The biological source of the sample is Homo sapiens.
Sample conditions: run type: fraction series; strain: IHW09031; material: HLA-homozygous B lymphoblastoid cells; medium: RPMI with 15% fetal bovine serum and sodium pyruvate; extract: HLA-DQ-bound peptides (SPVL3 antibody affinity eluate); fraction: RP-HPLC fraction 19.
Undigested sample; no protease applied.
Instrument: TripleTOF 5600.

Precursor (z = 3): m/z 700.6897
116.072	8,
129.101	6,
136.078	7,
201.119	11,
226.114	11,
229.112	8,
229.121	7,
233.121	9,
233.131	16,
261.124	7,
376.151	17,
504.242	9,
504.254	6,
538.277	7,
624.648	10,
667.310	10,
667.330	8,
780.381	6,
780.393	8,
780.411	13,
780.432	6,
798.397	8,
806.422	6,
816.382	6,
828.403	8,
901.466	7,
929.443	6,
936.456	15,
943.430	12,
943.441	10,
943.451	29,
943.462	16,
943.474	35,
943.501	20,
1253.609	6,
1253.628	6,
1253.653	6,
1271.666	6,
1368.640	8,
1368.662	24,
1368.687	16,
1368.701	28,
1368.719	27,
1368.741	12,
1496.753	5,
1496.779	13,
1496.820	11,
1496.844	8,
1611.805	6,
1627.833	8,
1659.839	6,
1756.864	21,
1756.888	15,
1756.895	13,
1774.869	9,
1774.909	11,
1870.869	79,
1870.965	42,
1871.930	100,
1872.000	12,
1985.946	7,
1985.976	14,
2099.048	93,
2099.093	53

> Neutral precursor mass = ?
2099.047 Da = 3 × (m/z − 1.00728).

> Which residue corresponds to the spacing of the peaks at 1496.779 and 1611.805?
Delta = 115.026; match: aspartate (D) (residue mass 115.027).

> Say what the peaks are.
y1 116.072, imm(Y) 136.078, a2 201.119, b2 229.121, y4-NH3++ 261.124, internal DPY 376.151, internal PYDK 504.242, y4 538.277, y15+++ 624.648, y5 667.310, y6 780.393, y13++ 806.422, y15++ 936.456, b8 943.451, y7 943.462, y10-H2O 1253.628, y10 1271.666, y11 1368.687, y12 1496.779, y13 1611.805, y14-H2O 1756.864, y14 1774.869, y15 1871.930

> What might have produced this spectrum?
IDPYDKPNTIYIERHEP 0.99